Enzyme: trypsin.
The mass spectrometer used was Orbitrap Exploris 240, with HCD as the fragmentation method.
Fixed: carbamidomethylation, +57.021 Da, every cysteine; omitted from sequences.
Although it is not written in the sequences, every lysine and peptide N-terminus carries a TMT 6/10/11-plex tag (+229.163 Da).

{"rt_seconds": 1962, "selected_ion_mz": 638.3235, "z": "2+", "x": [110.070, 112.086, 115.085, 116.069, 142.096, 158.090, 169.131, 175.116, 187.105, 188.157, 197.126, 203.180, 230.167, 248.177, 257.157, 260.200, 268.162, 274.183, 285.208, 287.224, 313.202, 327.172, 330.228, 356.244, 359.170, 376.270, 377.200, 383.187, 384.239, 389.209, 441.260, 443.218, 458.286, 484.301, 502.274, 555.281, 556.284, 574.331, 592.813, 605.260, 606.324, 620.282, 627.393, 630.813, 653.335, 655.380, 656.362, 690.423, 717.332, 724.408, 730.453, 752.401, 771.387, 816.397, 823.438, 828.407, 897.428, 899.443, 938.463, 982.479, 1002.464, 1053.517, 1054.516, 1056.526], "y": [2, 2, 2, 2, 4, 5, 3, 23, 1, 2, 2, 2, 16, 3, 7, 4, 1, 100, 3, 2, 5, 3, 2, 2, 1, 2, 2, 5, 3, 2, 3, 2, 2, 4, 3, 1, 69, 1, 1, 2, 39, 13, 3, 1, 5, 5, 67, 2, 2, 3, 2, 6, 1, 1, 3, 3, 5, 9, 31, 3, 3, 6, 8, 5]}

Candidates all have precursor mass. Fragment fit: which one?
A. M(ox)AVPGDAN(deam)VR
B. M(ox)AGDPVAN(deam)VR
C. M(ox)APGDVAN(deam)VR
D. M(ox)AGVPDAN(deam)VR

Answer: B
b and y ion matches: 8 for A, 12 for B, 9 for C and 9 for D.

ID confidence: 0.99
Ion assignments:
| m/z | ion |
|---|---|
| 112.09 | immonium R-NH3 |
| 158.09 | y(1)-NH3 |
| 169.13 | int. PV-CO |
| 175.12 | y(1) |
| 197.13 | int. PV |
| 230.17 | tag ion |
| 257.16 | y(2)-NH3 |
| 268.16 | int. PVA |
| 274.18 | y(2) |
| 377.20 | b(1) |
| 383.19 | int. DPVA |
| 384.24 | b(2)-CH4SO |
| 389.21 | y(3) |
| 441.26 | b(3)-CH4SO |
| 443.22 | y(4)-NH3 |
| 556.28 | b(4)-CH4SO |
| 606.32 | parent-CH4SO++ |
| 620.28 | b(4) |
| 653.34 | b(5)-CH4SO |
| 656.36 | y(6) |
| 717.33 | b(5) |
| 752.40 | b(6)-CH4SO |
| 771.39 | y(7) |
| 816.40 | b(6) |
| 823.44 | b(7)-CH4SO |
| 828.41 | y(8) |
| 899.44 | y(9) |
| 938.46 | b(8)-CH4SO |
| 1002.46 | b(8) |